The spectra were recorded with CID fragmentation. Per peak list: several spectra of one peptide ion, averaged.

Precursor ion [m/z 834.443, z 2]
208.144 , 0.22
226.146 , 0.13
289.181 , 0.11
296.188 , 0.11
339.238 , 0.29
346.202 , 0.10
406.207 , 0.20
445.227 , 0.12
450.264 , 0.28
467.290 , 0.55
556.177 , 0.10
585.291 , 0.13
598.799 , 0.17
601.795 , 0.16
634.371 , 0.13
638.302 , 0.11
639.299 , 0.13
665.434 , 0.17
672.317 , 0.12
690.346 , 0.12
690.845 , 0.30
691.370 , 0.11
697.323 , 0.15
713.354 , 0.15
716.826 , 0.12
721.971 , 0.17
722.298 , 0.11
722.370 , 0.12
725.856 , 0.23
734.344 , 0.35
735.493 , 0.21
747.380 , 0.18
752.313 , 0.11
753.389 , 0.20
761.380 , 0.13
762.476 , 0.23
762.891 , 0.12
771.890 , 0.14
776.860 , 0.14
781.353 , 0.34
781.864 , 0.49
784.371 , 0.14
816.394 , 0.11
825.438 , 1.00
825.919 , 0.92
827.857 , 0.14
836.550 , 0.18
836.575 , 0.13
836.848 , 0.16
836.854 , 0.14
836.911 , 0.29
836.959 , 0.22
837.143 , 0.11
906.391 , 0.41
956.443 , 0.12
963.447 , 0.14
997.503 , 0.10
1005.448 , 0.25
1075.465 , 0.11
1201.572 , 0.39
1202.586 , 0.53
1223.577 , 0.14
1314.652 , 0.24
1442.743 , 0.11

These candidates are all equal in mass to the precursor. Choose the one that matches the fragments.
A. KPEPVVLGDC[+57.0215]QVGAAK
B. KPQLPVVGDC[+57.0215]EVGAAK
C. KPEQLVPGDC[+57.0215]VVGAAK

Candidate B.

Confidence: 99%
Ions assigned:
289.181: y3
346.202: y4
734.344: y7
906.391: y9
1005.448: y10
1201.572: y12
1314.652: y13
1442.743: y14
226.146: b2
467.290: b4
762.476: b7
1223.577: b11
690.346: b13²⁺
725.856: b14²⁺
761.380: b15²⁺
713.354: y14-NH3²⁺
208.144: b2-H2O
450.264: b4-NH3
825.438: parent-H2O²⁺
825.919: parent-NH3²⁺
296.188: int. PVV
1202.586: y12 M+1